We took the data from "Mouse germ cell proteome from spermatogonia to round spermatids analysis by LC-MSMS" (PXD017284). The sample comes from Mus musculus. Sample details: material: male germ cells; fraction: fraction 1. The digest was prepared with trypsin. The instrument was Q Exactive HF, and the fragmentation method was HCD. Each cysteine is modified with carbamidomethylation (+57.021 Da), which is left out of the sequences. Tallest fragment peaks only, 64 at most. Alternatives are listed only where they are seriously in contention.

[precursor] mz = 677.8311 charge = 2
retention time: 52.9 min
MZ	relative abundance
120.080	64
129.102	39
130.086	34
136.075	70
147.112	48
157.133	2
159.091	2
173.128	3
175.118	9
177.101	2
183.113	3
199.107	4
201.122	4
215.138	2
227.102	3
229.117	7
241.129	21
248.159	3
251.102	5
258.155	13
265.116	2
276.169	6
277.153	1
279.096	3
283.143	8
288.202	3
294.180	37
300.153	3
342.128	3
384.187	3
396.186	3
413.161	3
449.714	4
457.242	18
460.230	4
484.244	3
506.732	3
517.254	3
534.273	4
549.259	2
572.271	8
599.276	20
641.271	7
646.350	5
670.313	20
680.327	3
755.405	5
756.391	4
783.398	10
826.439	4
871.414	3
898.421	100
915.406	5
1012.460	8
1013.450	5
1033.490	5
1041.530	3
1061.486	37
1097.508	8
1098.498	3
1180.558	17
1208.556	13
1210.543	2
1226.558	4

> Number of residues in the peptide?
A total of 11 residues.

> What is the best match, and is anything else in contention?
* TRPEDAIDYFK | 0.99

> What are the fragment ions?
mz,ion
147.112,y1
294.180,y2
457.242,y3
572.271,y4
756.391,y6
871.414,y7
1097.508,y9
549.259,y9^2
258.155,b2
484.244,b4
599.276,b5
670.313,b6
783.398,b7
898.421,b8
449.714,b8^2
1061.486,b9
1208.556,b10
129.102,y1-H2O
130.086,y1-NH3
276.169,y2-H2O
277.153,y2-NH3
241.129,b2-NH3
755.405,a7
1033.490,a9
1180.558,a10
199.107,internal-PE-CO
201.122,internal-ID-CO
227.102,internal-PE
229.117,internal-ID
251.102,internal-DY-CO
279.096,internal-DY
300.153,internal-DAI
342.128,internal-PED
641.271,internal-PEDAID
120.080,imm(F)
136.075,imm(Y)